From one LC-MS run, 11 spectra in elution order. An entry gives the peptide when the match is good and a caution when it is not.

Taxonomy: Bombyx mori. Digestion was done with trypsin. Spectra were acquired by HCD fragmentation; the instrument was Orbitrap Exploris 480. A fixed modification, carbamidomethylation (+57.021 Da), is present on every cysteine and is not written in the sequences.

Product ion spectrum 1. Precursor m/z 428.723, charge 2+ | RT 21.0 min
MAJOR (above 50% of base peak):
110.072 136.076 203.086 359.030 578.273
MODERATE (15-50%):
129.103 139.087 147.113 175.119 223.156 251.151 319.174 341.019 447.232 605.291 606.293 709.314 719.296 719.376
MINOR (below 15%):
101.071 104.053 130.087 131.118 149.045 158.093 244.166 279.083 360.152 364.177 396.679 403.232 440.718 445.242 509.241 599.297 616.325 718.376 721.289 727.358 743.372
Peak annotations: Imm-H 110.072, y5 13C 606.293, a2 223.156, y1 175.119, y6 13C 719.376, y5 605.291, b2 251.151, y3 403.232, y1-NH3 158.093, y6 718.376
First choice: HLSDVER via the M+1 peak
Conf.: 0.65
Not ruled out: none found

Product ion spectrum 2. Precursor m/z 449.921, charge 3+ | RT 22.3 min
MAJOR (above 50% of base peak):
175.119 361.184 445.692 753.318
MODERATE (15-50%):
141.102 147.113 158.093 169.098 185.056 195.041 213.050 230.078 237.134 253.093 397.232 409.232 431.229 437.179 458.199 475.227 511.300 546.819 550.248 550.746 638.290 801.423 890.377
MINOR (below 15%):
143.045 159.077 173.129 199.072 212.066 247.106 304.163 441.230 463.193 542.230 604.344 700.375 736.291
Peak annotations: y1 175.119, y1-NH3 158.093, y9++ 511.300, y3 409.232, y10++ 546.819, y11+++ 397.232, b2 159.077
First choice: SAPATGGVK(+42.01)KPHR
Conf.: 0.25
Not ruled out: SAPATGGVKK(+42.01)PHR (prob. 0.10)
The site of the modification is ambiguous.

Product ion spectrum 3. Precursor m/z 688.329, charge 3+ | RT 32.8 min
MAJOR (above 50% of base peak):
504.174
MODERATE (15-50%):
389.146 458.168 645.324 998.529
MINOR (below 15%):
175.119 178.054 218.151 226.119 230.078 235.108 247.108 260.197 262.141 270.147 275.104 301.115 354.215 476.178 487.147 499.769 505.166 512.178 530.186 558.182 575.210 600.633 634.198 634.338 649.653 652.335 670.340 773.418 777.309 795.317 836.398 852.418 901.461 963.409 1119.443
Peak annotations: y6 645.324, y9 998.529, y9++ 499.769, a2 235.108, y7 773.418, internal PQK 354.215, b7 795.317, y16++ 836.398, y12++ 634.338, y17+++ 600.633, b7-H2O 777.309, b9 963.409, internal PAT 270.147, y2 262.141, y18+++ 649.653
First choice: DFKDDSSPATPQKPASQDK via the M+1 peak
Conf.: 0.90
Not ruled out: none found
Elemental formula: C87H136N24O34
Bonds covered: 9 of 18

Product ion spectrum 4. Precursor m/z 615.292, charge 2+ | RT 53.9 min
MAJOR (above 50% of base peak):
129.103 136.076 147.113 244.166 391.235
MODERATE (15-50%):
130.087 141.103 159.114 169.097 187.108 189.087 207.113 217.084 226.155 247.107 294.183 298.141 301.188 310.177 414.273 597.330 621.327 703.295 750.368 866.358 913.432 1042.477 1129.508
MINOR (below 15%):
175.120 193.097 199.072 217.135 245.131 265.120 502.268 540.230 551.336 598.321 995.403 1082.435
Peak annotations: y3 391.235, Imm-Y 136.076, y1 147.113, y1-H2O 129.103, a2 159.114, y7 913.432, y9 1129.508, y6 750.368, b2 187.108, y5 621.327, y1-NH3 130.087, b2-H2O 169.097, y8 1042.477, b3-H2O 298.141, y2 294.183, internal SE 217.084, internal SE-CO 189.087, internal SE-H2O 199.072, internal PF 245.131, internal PF-CO 217.135, y4-H2O 502.268
First choice: VSEYETEPFK via the M+1 peak
Conf.: 0.99
Not ruled out: none found
Elemental formula: C56H81N11O20
Bonds covered: 8 of 9

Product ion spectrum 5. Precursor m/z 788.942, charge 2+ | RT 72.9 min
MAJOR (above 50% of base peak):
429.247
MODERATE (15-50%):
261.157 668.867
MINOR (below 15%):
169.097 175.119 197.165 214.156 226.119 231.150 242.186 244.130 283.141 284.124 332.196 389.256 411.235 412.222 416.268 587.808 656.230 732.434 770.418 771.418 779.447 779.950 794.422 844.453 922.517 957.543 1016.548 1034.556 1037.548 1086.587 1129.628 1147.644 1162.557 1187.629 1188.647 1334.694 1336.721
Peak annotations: y4 429.247, y2 261.157, b10 1147.644, internal PAN 283.141, b9 1034.556, y12 1334.694, y4-NH3 412.222, b10-H2O 1129.628, y8 844.453, y11 1187.629, y2-NH3 244.130, y3 332.196, b6 732.434, precursor-H2O++ 13C 779.950, b9-H2O 1016.548, internal PA 169.097, y9 957.543, precursor-H2O++ 779.447, y4-H2O 411.235, b2 242.186, y10 1086.587, b3 389.256
First choice: KLFTELTNSIPANK via the M+1 peak
Conf.: 0.99
Not ruled out: none found
Elemental formula: C71H118N18O22
Bonds covered: 9 of 13

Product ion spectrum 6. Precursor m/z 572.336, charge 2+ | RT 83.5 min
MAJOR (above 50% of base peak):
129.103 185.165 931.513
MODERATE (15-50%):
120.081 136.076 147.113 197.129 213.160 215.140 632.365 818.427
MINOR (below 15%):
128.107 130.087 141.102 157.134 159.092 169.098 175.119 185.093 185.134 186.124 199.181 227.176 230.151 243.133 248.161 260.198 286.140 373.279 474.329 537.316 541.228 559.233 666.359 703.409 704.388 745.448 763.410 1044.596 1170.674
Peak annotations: a2 185.165, y1-H2O 129.103, y8 931.513, b2 213.160, y7 818.427, internal TL 215.140, y1 147.113, internal TL-H2O 197.129, y1-NH3 130.087, internal LL-CO 199.181, internal LL 227.176, y4 474.329, y6 704.388, y2 260.198, y9 1044.596, y3 373.279
First choice: VLLNN(+0.98)DTLLK
Conf.: 0.60
Not ruled out: VLLN(+0.98)NDTLLK (prob. 0.35)
The site of the modification is ambiguous.

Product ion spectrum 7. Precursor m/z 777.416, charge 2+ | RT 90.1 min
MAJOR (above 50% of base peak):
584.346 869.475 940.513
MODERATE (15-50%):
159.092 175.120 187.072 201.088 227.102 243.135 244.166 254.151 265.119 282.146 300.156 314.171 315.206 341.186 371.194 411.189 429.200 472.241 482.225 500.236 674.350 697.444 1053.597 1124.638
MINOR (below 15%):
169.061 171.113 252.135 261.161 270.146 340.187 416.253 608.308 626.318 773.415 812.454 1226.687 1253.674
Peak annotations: y10 940.513, y9 869.475, y6 584.346, y2 244.166, y11 1053.597, b2 187.072, b3 300.156, b4-H2O 411.189, y12 1124.638, b5-H2O 482.225, b5 500.236, internal IEA 314.171, b3-H2O 282.146, internal GIEA 371.194, internal EA 201.088, internal IE 243.135, y3 315.206, b4 429.200, a5 472.241, internal PATA 341.186, y4 416.253, b2-H2O 169.061, y8 812.454, y13 1253.674, internal GI 171.113, internal PAT-H2O 252.135, internal PAT 270.146
First choice: EGIEALAGDLPATAPK via the M+1 peak
Conf.: 0.99
Not ruled out: none found
Elemental formula: C68H113N17O24
Bonds covered: 11 of 15

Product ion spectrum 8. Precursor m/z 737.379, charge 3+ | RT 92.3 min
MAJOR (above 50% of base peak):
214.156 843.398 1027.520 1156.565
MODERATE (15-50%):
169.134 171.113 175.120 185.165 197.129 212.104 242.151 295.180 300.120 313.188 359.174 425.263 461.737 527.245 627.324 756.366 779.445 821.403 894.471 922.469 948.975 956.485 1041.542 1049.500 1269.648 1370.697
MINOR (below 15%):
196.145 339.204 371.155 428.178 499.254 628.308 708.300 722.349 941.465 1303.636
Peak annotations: y7 843.398, a2 214.156, y10 1156.565, y9 1027.520, y8 956.485, y12 1370.697, y1 175.120, b2 242.151, y6 756.366, y5 627.324, y11 1269.648, internal PSD 300.120, y3 425.263, b3 313.188, b10-H2O 922.469, internal PSDAGV 527.245, y18++ 948.975, b3-H2O 295.180, internal PSDAG 428.178, internal APSD 371.155, b8-H2O 722.349
First choice: QIAPSDAGVTLEALSESDLHR via the M+1 peak
Conf.: 0.99
Not ruled out: none found
Elemental formula: C93H153N27O35
Bonds covered: 12 of 20

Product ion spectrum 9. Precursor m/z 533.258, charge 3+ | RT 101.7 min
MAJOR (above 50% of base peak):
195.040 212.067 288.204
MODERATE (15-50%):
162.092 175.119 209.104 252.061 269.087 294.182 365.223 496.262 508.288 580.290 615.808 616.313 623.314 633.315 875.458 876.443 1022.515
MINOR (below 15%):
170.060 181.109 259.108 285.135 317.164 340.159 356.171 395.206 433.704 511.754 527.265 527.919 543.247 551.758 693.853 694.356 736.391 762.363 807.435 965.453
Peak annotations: b2-NH3 195.040, b2 212.067, b3 269.087, internal AH 209.104, y8 1022.515, y2 294.182, y9++ 580.290, y5 633.315, y3 365.223, y7 875.458, y10++ 13C 616.313, y10++ 615.808, b3-NH3 252.061, y4 496.262, internal AHF 356.171, b9 965.453, b10++ 551.758, y6 762.363, b10-NH3++ 543.247, internal AH-CO 181.109, y8++ 511.754, y12++ 13C 694.356, y5++ 317.164, y12++ 693.853, internal HFLE 527.265, internal HF 285.135
First choice: N(-17.03)NGVAHFLEHMAFK
Conf.: 0.35
Not ruled out: NN(-17.03)GVAHFLEHMAFK (prob. 0.35)
The site of the modification is ambiguous.

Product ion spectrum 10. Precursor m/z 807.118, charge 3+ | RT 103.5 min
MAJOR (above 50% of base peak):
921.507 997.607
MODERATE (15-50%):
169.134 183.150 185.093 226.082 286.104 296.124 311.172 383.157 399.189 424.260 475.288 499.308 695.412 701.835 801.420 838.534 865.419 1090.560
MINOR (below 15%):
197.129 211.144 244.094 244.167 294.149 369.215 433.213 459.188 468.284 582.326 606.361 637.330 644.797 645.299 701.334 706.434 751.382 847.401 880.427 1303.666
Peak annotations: y9 997.607, b9 921.507, b7 695.412, y4 475.288, y9++ 499.308, a2 169.134, internal PVN 311.172, internal VNLP 424.260, b4 369.215, b2 197.129, b13-H2O 1303.666, b5 468.284, b6 582.326
First choice: VPTAVNLPEPSESVPVNLVTVQK via the M+2 peak
Conf.: 0.90
Not ruled out: none found
Elemental formula: C108H181N27O35
Bonds covered: 8 of 22

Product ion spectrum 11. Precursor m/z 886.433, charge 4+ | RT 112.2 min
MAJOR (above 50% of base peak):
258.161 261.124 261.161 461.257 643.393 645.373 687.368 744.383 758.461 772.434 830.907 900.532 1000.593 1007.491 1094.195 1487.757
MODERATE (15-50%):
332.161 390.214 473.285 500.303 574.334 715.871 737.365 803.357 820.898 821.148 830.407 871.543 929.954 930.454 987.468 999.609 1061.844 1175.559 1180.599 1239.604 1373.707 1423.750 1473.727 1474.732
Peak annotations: y7 772.434, y8 900.532, y14++ 13C 830.907, y6 643.393, b2 261.161, y14++ 830.407, y16++ 13C 930.454, internal PYA 332.161, y17++ 987.468, y9++ 500.303, y13 13C 1474.732, y16++ 929.954, y13 1473.727, y4 473.285, y9 999.609, y13++ 737.365
First choice: LFPYAEENVKDFLDAQWDDEDVKEAVNALR via the M+3 peak
Conf.: 0.85
Not ruled out: none found
Elemental formula: C159H235N39O53
Bonds covered: 10 of 29